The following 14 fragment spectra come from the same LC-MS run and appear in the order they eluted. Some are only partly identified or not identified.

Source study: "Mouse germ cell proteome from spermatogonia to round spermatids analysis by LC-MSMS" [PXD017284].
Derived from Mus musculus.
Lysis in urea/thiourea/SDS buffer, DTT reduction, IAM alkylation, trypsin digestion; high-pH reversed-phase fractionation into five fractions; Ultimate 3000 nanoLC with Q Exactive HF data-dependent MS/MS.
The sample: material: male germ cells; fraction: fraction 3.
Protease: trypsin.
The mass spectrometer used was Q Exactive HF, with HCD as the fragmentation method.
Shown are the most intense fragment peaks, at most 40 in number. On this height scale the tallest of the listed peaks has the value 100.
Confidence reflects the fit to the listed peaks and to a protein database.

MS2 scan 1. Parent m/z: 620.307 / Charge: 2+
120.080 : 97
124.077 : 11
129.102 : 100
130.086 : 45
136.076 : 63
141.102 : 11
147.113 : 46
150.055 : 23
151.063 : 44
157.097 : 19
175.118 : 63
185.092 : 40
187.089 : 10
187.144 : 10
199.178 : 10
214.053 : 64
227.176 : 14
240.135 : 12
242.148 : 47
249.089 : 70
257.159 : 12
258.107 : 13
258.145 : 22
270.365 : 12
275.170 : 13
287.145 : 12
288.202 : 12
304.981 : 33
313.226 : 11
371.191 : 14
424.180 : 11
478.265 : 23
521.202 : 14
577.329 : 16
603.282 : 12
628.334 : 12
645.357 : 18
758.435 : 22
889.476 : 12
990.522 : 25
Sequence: TM[Oxidation]TMIQELQK selected as M+1 (very high)
Marked peaks: [(129.102, "y1-18"), (130.086, "y1-17"), (147.113, "y1"), (185.092, "b2-64"), (249.089, "b2"), (257.159, "y2-18"), (258.145, "y2-17"), (275.170, "y2"), (371.191, "int(IQE)"), (628.334, "y5-17"), (645.357, "y5"), (758.435, "y6"), (889.476, "y7"), (990.522, "y8")]

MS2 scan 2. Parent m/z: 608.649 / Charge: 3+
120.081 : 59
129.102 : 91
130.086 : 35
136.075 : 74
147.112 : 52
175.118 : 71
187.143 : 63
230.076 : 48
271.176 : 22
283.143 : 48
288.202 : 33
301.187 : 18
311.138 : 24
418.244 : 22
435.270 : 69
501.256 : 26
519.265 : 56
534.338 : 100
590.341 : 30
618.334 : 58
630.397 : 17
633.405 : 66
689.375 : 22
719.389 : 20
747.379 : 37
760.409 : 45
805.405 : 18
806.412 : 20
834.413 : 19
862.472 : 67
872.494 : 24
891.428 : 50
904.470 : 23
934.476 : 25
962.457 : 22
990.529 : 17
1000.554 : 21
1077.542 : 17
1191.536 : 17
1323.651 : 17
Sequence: RFQSVESGANN[Deamidated]VVFIR (high); else RFQSVESGAN[Deamidated]NVVFIR (very low)
Marked peaks for the first candidate: [(120.081, "imm(F)"), (175.118, "y1"), (230.076, "int(NN[Deamidated])"), (271.176, "y2-17"), (288.202, "y2"), (418.244, "y3-17"), (435.270, "y3"), (501.256, "b4-18"), (519.265, "b4"), (534.338, "y4"), (590.341, "a5"), (618.334, "b5"), (633.405, "y5"), (747.379, "b6"), (806.412, "a7"), (834.413, "b7"), (862.472, "y7"), (891.428, "b8"), (934.476, "a9"), (962.457, "b9"), (990.529, "y9"), (1191.536, "b11")]

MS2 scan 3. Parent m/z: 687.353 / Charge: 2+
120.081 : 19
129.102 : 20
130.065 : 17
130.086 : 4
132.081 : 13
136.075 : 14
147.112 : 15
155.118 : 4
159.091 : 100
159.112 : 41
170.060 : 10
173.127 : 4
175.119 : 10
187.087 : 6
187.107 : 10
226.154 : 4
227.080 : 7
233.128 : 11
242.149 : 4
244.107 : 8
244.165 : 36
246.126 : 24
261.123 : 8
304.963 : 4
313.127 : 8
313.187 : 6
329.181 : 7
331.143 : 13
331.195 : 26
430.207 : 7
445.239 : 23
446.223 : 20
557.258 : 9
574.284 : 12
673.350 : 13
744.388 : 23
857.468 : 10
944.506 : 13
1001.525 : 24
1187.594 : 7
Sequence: SVWGSLAVQN[Deamidated]SPK (very high)
Marked peaks: [(129.102, "y1-18"), (130.086, "y1-17"), (147.112, "y1"), (159.091, "imm(W)"), (159.112, "a2"), (187.107, "b2"), (226.154, "y2-18"), (244.107, "int(WG)"), (244.165, "y2"), (313.187, "y3-18"), (329.181, "int(GSLA)"), (331.195, "y3"), (430.207, "b4"), (446.223, "y4"), (557.258, "y5-17"), (574.284, "y5"), (673.350, "y6"), (744.388, "y7"), (857.468, "y8"), (944.506, "y9"), (1001.525, "y10"), (1187.594, "y11")]

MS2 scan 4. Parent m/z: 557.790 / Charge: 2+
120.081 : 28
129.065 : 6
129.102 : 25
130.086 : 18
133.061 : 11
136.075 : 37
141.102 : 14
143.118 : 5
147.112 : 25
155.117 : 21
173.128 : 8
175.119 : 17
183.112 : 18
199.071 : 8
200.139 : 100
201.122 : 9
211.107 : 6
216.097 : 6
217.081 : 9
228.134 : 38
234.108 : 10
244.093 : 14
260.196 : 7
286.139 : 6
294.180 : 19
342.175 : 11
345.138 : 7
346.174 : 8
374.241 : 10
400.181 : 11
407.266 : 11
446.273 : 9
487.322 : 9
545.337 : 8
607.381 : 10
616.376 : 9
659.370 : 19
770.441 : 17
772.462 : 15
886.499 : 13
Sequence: TN[Deamidated]QYSILFK (very high)
Marked peaks: [(120.081, "imm(F)"), (129.102, "y1-18"), (130.086, "y1-17"), (136.075, "imm(Y)"), (147.112, "y1"), (199.071, "b2-18"), (217.081, "b2"), (294.180, "y2"), (345.138, "b3"), (374.241, "int(ILF)"), (407.266, "y3"), (607.381, "y5"), (770.441, "y6")]

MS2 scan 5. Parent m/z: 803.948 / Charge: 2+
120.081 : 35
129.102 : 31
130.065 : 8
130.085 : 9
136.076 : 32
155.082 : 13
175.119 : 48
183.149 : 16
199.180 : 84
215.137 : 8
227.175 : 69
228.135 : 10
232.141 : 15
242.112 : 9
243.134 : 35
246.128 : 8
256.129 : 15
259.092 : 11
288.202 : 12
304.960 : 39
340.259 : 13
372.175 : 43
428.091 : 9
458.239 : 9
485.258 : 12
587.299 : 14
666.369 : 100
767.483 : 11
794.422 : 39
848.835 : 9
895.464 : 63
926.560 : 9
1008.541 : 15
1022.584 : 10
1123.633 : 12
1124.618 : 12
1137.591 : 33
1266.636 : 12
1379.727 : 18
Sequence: LILEELTQPSHLGR selected as M+1 (very high)
Marked peaks: [(175.119, "y1"), (199.180, "a2"), (215.137, "int(LT)"), (227.175, "b2"), (232.141, "y2"), (243.134, "int(LE)"), (259.092, "int(EE)"), (340.259, "b3"), (372.175, "int(LEE)"), (485.258, "int(ILEE)"), (666.369, "y6"), (794.422, "y7"), (895.464, "y8"), (1008.541, "y9"), (1124.618, "b10"), (1137.591, "y10"), (1266.636, "y11"), (1379.727, "y12")]

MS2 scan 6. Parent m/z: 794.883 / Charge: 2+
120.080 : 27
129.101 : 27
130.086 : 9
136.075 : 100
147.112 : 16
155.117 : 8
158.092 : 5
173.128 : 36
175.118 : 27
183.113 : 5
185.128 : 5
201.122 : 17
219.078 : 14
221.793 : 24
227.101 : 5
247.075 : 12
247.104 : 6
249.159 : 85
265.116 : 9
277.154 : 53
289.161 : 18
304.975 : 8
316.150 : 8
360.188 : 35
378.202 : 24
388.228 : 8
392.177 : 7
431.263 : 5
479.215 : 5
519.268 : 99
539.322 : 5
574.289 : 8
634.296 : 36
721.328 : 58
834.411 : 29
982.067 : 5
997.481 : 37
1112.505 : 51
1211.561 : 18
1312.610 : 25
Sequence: LYTVDYLSN[Deamidated]MVGGR (very high)
Marked peaks: [(136.075, "imm(Y)"), (158.092, "y1-17"), (173.128, "int(TV-28)"), (175.118, "y1"), (183.113, "int(TV-18)"), (201.122, "int(TV)"), (219.078, "int(N[Deamidated]M-28)"), (247.075, "int(N[Deamidated]M)"), (249.159, "a2"), (265.116, "int(YT)"), (277.154, "b2"), (289.161, "y3"), (316.150, "int(TVD)"), (360.188, "b3-18"), (378.202, "b3"), (388.228, "y4"), (392.177, "int(DYL)"), (479.215, "int(YTVD)"), (519.268, "y5"), (574.289, "b5-18"), (634.296, "y6"), (721.328, "y7"), (834.411, "y8"), (997.481, "y9"), (1112.505, "y10"), (1211.561, "y11"), (1312.610, "y12")]

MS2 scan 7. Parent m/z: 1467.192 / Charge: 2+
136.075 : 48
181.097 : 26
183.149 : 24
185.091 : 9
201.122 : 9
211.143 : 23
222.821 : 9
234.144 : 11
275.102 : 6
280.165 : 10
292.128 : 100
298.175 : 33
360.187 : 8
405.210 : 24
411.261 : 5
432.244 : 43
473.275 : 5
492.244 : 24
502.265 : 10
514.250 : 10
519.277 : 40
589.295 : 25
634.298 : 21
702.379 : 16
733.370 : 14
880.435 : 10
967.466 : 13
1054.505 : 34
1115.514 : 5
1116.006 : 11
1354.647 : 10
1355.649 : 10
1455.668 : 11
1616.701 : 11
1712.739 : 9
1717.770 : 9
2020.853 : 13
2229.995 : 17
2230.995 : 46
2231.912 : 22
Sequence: YQISPIPLSSETC[Carbamidomethyl]TSN[Deamidated]VSSFVDSPTSK selected as M+1 (high)
Marked peaks: [(136.075, "imm(Y)"), (183.149, "int(PI-28)"), (185.091, "int(SP)"), (201.122, "int(IS)"), (211.143, "int(PI)"), (234.144, "y2"), (275.102, "b2-17"), (280.165, "int(ISP-18)"), (292.128, "b2"), (298.175, "int(ISP)"), (405.210, "b3"), (411.261, "int(ISPI)"), (432.244, "y4"), (492.244, "b4"), (514.250, "int(PLSSE)"), (519.277, "y5"), (589.295, "b5"), (634.298, "y6"), (702.379, "b6"), (733.370, "y7"), (880.435, "y8"), (967.466, "y9"), (1054.505, "y10"), (1116.006, "y21^2"), (1616.701, "y15"), (1717.770, "y16"), (2020.853, "y19"), (2230.995, "y21")]

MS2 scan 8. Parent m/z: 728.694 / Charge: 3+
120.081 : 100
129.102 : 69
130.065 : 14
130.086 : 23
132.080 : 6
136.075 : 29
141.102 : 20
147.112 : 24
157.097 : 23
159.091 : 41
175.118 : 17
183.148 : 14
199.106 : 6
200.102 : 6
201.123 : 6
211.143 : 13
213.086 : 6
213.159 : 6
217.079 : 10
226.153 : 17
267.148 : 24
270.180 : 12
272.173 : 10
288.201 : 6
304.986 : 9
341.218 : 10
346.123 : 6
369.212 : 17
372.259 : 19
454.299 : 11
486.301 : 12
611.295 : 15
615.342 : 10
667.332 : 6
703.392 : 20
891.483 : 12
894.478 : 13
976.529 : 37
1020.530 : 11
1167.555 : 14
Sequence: GVIWSEETLM[Oxidation]EYLENPKK selected as M+2 (very high)
Marked peaks: [(129.102, "a2"), (130.086, "y1-17"), (136.075, "imm(Y)"), (147.112, "y1"), (157.097, "b2"), (159.091, "imm(W)"), (213.159, "int(VI)"), (217.079, "int(SE)"), (226.153, "int(PK)"), (270.180, "b3"), (346.123, "int(SEE)"), (372.259, "y3"), (486.301, "y4"), (615.342, "y5"), (891.483, "y7"), (1020.530, "y8"), (1167.555, "y9")]

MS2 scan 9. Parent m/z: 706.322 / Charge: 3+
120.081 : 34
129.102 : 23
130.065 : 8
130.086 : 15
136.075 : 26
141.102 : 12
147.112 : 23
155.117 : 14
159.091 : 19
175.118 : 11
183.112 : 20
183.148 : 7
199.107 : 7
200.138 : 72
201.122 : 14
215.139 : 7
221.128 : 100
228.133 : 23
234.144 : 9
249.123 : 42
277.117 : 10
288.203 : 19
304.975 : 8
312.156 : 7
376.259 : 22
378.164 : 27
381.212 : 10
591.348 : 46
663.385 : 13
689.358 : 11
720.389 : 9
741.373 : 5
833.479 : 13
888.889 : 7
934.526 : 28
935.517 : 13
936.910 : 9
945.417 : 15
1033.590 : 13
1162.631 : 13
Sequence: AKLAEQAERYDDM[Oxidation]AAC[Carbamidomethyl]MK (very low); else NINADEAAAMGAVYQAAALSK with a calcium ion in place of two protons (+37.947 Da) (unlocalised) (very low)
Marked peaks for the first candidate: [(129.102, "y1-18"), (130.086, "y1-17"), (136.075, "imm(Y)"), (147.112, "y1"), (183.112, "b2-17"), (200.138, "b2")]

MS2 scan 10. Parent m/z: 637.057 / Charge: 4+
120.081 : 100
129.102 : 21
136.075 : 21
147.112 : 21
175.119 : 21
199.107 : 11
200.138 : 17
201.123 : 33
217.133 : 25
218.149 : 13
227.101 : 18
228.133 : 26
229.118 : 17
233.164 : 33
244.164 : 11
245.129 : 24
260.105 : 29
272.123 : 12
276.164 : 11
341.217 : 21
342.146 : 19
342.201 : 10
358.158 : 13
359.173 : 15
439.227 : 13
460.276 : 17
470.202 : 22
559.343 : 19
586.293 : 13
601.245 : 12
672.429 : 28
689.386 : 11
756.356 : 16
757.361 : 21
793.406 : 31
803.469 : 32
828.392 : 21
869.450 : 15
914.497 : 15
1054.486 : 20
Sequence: KHIDDFLPFFTEPEAGNFYTR selected as M+1 (high)
Marked peaks: [(120.081, "imm(F)"), (136.075, "imm(Y)"), (175.119, "y1"), (276.164, "y2"), (439.227, "y3"), (586.293, "y4"), (756.356, "b6"), (757.361, "y6"), (828.392, "y7"), (869.450, "b7"), (1054.486, "y9")]

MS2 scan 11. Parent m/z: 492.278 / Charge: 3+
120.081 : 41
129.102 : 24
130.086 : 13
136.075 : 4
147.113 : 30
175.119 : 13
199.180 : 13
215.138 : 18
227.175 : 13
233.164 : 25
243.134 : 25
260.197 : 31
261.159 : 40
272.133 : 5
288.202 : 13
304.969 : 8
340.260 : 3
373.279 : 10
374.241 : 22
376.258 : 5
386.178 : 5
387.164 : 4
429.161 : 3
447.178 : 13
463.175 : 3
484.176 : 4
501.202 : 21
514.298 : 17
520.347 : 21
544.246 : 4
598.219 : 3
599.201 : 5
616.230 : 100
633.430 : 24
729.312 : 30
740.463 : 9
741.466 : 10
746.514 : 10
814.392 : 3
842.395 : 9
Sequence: RDNN[Deamidated]DLLLFILK (moderate); else RDN[Deamidated]NDLLLFILK (very low)
Marked peaks for the first candidate: [(120.081, "imm(F)"), (129.102, "y1-18"), (130.086, "y1-17"), (147.113, "y1"), (199.180, "int(LL-28)"), (227.175, "int(LL)"), (233.164, "int(LF-28)"), (260.197, "y2"), (261.159, "int(LF)"), (272.133, "b2"), (340.260, "int(LLL)"), (373.279, "y3"), (374.241, "int(LLF)"), (386.178, "b3"), (484.176, "b4-17"), (501.202, "b4"), (520.347, "y4"), (598.219, "b5-18"), (599.201, "b5-17"), (616.230, "b5"), (633.430, "y5"), (729.312, "b6"), (746.514, "y6"), (842.395, "b7")]

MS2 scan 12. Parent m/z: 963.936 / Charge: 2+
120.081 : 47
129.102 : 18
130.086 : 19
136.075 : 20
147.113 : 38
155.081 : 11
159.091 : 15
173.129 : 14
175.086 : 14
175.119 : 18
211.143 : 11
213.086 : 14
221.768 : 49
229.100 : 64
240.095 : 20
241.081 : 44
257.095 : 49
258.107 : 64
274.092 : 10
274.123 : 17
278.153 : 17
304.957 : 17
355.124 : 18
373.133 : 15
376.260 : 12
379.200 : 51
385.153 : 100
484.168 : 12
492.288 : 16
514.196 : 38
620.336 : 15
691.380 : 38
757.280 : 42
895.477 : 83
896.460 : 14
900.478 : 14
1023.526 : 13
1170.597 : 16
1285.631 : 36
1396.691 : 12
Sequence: C[Pyro-carbamidomethyl]IQEQDFQGFAQLTMK (moderate)
Marked peaks: [(120.081, "imm(F)"), (129.102, "y1-18"), (130.086, "y1-17"), (147.113, "y1"), (229.100, "a2"), (240.095, "int(QE-18)"), (257.095, "b2"), (258.107, "int(QE)"), (278.153, "y2"), (355.124, "int(EQD-18)"), (373.133, "int(EQD)"), (379.200, "y3"), (385.153, "b3"), (492.288, "y4"), (514.196, "b4"), (620.336, "y5"), (691.380, "y6"), (757.280, "b6"), (895.477, "y8"), (1023.526, "y9"), (1170.597, "y10"), (1285.631, "y11")]

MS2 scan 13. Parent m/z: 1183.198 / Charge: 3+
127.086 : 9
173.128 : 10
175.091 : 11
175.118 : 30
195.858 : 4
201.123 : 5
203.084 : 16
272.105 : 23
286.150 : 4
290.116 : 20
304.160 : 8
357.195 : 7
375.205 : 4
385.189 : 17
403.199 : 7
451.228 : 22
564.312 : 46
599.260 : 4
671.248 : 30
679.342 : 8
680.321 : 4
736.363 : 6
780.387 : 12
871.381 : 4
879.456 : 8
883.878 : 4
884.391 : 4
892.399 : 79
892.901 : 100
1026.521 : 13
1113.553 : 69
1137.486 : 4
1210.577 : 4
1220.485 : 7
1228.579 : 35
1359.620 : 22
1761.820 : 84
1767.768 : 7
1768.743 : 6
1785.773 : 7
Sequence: no reliable match

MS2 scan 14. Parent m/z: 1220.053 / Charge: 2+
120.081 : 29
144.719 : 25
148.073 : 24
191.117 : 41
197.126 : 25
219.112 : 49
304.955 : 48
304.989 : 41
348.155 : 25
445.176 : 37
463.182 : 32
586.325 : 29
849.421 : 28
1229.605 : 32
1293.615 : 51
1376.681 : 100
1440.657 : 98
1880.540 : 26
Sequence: AFEYN[Deamidated]MQIFSELDQAGSM[Oxidation]LAR selected as M+1 (low); else AFEYNMQIFSELDQAGSM[Oxidation]LAR selected as M+2 (very low); else AFEYNMQ[Deamidated]IFSELDQAGSM[Oxidation]LAR selected as M+1 (very low)
Marked peaks for the first candidate: [(120.081, "imm(F)"), (191.117, "a2"), (219.112, "b2"), (348.155, "b3"), (586.325, "y6-64"), (849.421, "y8"), (1229.605, "y12-64"), (1293.615, "y12"), (1376.681, "y13-64"), (1440.657, "y13")]